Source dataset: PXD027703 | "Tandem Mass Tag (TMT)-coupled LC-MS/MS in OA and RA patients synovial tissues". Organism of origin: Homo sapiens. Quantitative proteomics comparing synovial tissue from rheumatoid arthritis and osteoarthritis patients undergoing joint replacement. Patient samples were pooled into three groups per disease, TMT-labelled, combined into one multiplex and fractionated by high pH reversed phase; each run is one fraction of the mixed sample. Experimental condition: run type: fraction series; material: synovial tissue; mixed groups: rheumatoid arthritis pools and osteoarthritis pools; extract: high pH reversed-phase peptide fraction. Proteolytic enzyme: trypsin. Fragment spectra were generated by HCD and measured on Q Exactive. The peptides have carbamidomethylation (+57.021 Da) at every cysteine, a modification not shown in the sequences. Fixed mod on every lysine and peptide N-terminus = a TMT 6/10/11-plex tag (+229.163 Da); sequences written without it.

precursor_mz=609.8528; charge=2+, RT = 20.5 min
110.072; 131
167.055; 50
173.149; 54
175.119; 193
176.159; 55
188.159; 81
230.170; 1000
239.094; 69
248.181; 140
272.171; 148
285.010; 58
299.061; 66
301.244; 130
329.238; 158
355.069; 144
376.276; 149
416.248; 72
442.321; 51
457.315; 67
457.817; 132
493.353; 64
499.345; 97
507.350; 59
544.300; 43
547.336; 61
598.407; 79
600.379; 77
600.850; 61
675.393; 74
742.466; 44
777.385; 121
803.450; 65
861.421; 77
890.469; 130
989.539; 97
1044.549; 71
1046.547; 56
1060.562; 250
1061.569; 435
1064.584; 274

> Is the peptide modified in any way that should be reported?
No modification to report.

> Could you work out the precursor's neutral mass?
Neutral mass: 1217.691 Da; formula: (m/z − 1.00728) × 2.

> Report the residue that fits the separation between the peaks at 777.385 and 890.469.
Subtraction gives 113.084, which matches the residue mass of leucine or isoleucine (L/I) (113.084).

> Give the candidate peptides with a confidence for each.
1. VLGVSGSQSR	firm

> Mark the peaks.
175.12 y1+ | 230.17 tag ion | 301.24 a1+ | 329.24 b1+ | 442.32 b2+ | 499.35 b3+ | 598.41 b4+ | 600.85 parent-H2O++ | 742.47 b6+ | 777.39 y8+ | 890.47 y9+